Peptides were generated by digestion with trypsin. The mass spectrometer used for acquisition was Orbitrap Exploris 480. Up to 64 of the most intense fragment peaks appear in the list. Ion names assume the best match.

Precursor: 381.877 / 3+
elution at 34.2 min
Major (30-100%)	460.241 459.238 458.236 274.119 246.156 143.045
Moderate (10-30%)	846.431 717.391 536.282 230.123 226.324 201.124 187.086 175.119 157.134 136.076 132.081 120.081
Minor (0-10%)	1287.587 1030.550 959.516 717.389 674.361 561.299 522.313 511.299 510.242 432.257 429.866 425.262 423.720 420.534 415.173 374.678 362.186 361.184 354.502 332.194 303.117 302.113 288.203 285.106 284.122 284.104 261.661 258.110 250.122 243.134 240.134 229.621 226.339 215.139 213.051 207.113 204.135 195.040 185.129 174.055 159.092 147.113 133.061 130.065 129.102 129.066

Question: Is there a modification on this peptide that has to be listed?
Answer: None.

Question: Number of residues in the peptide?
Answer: Its length is 10 residues.

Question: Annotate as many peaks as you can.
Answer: 175.119 y(1) | 246.156 y(2) | 432.257 y(4) | 561.299 y(5) | 201.124 b(2)

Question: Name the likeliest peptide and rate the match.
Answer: TVPREEVSAR
Confidence: almost certain
Close rivals: nothing close
Another precursor seems to contribute: SRHEEHERPEFVAYPHLR (6+, m/z 382.36): 288.203 y(2) | 425.262 y(3) | 510.242 b(4) | 522.313 y(4) | 1287.587 b(10)